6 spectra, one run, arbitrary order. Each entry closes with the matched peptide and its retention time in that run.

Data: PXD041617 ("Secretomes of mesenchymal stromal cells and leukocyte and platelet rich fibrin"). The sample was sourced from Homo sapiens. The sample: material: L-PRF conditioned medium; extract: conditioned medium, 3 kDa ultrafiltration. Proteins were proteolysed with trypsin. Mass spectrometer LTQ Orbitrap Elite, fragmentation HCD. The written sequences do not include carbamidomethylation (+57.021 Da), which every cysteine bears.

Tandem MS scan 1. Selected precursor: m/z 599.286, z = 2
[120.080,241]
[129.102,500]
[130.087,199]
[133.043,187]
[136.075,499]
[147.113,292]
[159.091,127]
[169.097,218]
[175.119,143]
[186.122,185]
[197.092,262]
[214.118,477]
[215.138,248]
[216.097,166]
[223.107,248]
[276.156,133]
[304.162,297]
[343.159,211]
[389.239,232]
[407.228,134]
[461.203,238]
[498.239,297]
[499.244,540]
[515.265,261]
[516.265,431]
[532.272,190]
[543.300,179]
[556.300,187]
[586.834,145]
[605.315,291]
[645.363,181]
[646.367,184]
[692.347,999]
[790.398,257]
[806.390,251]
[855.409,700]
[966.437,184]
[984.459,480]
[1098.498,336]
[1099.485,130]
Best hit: VNEYSSELEK [almost certain]
Explained peaks: 129.102 -> y1-H2O+, 130.087 -> y1-NH3+, 136.075 -> imm. Y, 147.113 -> y1+, 186.122 -> a2+, 197.092 -> b2-NH3+, 214.118 -> b2+, 276.156 -> y2+, 343.159 -> b3+, 389.239 -> y3+, 605.315 -> y5+, 692.347 -> y6+, 855.409 -> y7+, 966.437 -> y8-H2O+, 984.459 -> y8+, 1098.498 -> y9+
Elution time: 51.9 minutes

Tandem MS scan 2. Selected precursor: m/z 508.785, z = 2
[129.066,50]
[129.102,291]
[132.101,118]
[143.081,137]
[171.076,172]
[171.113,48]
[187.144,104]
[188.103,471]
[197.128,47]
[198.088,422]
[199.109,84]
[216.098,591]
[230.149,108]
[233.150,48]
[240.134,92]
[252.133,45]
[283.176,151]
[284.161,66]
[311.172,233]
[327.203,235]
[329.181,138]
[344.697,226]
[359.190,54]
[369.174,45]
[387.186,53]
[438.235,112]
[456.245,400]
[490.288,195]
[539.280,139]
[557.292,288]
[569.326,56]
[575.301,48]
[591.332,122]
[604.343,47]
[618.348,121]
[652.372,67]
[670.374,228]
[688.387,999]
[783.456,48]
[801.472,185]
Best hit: NTLPTKETI [almost certain]
Explained peaks: 132.101 -> y1+, 171.113 -> internal PT-CO, 188.103 -> a2+, 198.088 -> b2-H2O+, 199.109 -> internal PT, 216.098 -> b2+, 230.149 -> internal TK, 233.150 -> y2+, 311.172 -> b3-H2O+, 327.203 -> internal PTK, 329.181 -> b3+, 344.697 -> y6++, 359.190 -> internal TKE, 456.245 -> internal PTKE, 490.288 -> y4+, 557.292 -> internal PTKET, 591.332 -> y5+, 670.374 -> y6-H2O+, 688.387 -> y6+, 783.456 -> y7-H2O+, 801.472 -> y7+
Elution time: 35.0 minutes

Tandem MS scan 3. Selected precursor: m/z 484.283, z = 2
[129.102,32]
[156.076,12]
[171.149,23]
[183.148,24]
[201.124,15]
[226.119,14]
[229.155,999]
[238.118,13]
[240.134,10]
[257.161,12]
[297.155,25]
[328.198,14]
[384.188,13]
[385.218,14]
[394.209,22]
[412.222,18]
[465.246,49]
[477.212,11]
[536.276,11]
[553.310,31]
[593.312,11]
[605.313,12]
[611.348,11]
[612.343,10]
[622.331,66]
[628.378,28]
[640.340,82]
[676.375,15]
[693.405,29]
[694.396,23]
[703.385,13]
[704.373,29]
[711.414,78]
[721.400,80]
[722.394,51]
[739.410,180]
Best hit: KQAGPASVPL [almost certain]
Explained peaks: 226.119 -> internal AGP, 229.155 -> y2+, 240.134 -> b2-NH3+, 257.161 -> b2+, 297.155 -> internal AGPA, 328.198 -> b3+, 385.218 -> b4+, 465.246 -> b5-NH3+, 553.310 -> b6+, 612.343 -> a7+, 622.331 -> b7-H2O+, 640.340 -> b7+, 711.414 -> a8+, 721.400 -> b8-H2O+, 739.410 -> b8+
Elution time: 38.2 minutes

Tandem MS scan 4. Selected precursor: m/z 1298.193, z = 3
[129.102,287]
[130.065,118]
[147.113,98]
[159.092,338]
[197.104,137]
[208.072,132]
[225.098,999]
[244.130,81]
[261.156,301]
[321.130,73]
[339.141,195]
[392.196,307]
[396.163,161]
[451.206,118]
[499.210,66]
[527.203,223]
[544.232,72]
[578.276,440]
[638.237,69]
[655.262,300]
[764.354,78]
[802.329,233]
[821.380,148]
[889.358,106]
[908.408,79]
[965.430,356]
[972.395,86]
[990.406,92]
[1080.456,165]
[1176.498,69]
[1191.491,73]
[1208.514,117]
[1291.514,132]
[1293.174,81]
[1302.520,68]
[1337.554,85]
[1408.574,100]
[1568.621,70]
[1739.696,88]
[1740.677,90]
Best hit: SHNGMQFSTWDNDNDKFEGNCAEQDGSGWWMNK [almost certain]
Explained peaks: 129.102 -> y1-H2O+, 147.113 -> y1+, 159.092 -> imm. W, 197.104 -> a2+, 225.098 -> b2+, 244.130 -> y2-NH3+, 261.156 -> y2+, 321.130 -> b3-H2O+, 339.141 -> b3+, 392.196 -> y3+, 396.163 -> b4+, 499.210 -> a5+, 527.203 -> b5+, 578.276 -> y4+, 638.237 -> b6-NH3+, 655.262 -> b6+, 764.354 -> y5+, 802.329 -> b7+, 821.380 -> y6+, 889.358 -> b8+, 908.408 -> y7+, 965.430 -> y8+, 972.395 -> b9-H2O+, 990.406 -> b9+, 1080.456 -> y9+, 1176.498 -> b10+, 1191.491 -> y10-NH3+, 1208.514 -> y10+, 1291.514 -> b11+, 1337.554 -> y11+, 1568.621 -> y13+, 1739.696 -> y15+, 1740.677 -> y29-NH3++
Elution time: 94.7 minutes

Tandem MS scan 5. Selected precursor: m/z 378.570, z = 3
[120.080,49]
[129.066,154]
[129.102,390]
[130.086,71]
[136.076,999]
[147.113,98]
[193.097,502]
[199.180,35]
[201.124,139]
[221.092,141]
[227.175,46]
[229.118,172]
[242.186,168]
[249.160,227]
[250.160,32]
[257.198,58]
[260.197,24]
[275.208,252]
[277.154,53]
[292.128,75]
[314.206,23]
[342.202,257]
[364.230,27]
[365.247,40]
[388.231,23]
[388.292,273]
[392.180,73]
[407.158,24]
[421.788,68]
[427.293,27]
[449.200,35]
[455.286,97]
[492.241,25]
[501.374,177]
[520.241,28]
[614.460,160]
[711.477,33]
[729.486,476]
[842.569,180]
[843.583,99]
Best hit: AGYIDIILKK [almost certain]
Explained peaks: 129.066 -> b2+, 129.102 -> y1-H2O+, 130.086 -> y1-NH3+, 136.076 -> imm. Y, 147.113 -> y1+, 193.097 -> internal GY-CO, 199.180 -> internal II-CO, 201.124 -> internal ID-CO, 221.092 -> internal GY, 227.175 -> internal II, 229.118 -> internal ID, 242.186 -> internal LK, 249.160 -> internal YI-CO, 257.198 -> y2-H2O+, 275.208 -> y2+, 277.154 -> internal YI, 292.128 -> b3+, 342.202 -> internal IDI, 365.247 -> y6++, 388.292 -> y3+, 392.180 -> internal YID, 421.788 -> y7++, 449.200 -> internal GYID, 455.286 -> internal IDII, 501.374 -> y4+, 520.241 -> b5+, 614.460 -> y5+, 711.477 -> y6-H2O+, 729.486 -> y6+, 842.569 -> y7+
Elution time: 75.0 minutes

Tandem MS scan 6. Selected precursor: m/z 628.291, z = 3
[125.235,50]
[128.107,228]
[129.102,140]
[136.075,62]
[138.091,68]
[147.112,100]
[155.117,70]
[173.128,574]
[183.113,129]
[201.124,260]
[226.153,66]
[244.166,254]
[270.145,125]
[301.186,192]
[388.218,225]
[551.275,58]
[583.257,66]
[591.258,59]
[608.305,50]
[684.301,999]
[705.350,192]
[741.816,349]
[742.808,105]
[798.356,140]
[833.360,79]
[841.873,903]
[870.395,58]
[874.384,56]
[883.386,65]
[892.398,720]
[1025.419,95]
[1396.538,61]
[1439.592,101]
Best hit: VTSLDWRCCPGYSGPK [almost certain]
Explained peaks: 129.102 -> y1-H2O+, 136.075 -> imm. Y, 147.112 -> y1+, 173.128 -> a2+, 183.113 -> b2-H2O+, 201.124 -> b2+, 226.153 -> y2-H2O+, 244.166 -> y2+, 270.145 -> b3-H2O+, 301.186 -> y3+, 388.218 -> y4+, 551.275 -> y5+, 591.258 -> y10++, 608.305 -> y6+, 684.301 -> y11++, 705.350 -> y7+, 741.816 -> y12++, 798.356 -> y13++, 833.360 -> y14-NH3++, 841.873 -> y14++, 883.386 -> y15-H2O++, 892.398 -> y15++, 1025.419 -> y9+
Elution time: 54.3 minutes